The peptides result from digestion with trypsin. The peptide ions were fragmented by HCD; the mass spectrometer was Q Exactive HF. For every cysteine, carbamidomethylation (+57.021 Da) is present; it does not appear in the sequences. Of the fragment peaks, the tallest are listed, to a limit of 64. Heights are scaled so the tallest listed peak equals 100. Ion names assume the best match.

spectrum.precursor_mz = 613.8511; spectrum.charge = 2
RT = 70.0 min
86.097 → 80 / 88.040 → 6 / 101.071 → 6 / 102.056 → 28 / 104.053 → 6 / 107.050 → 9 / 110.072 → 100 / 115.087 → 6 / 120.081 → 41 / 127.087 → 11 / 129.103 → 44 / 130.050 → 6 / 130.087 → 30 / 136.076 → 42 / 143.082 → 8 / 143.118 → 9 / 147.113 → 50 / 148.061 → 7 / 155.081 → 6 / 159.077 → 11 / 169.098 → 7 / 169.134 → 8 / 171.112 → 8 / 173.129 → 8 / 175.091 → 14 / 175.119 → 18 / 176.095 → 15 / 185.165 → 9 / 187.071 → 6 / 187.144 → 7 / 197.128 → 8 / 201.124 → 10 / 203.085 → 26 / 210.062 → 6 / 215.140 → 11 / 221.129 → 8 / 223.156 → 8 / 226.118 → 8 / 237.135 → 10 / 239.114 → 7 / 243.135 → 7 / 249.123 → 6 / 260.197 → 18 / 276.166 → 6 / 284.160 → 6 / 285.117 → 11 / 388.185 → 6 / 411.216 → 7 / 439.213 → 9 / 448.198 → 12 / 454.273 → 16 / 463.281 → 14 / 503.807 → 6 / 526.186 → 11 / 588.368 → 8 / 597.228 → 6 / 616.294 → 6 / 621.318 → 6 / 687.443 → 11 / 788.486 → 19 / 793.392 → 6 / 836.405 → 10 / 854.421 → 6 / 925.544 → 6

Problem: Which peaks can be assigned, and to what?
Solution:
147.11 → y_1 +K
260.20 → y_2 +L
588.37 → y_6
687.44 → y_7 +V
788.49 → y_8 +T
925.54 → y_9 +H
463.28 → y_9²⁺
203.09 → b_2 +AM
439.21 → b_4 +VH
854.42 → b_9
129.10 → y_1-H2O
130.09 → y_1-NH3
454.27 → y_9-H2O²⁺
503.81 → y_10-H2O²⁺
621.32 → b_6-H2O
836.41 → b_9-H2O
175.09 → a_2
411.22 → a_4
159.08 → GT internal
173.13 → TV-CO internal
187.14 → TL-CO internal
197.13 → TL-H2O internal
201.12 → TV internal
215.14 → TL internal
237.14 → VH internal
239.11 → HT internal
86.10 → imm L/I
104.05 → imm M
110.07 → imm H

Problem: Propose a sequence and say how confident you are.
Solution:
- AMVHTVGGTLLK [99%]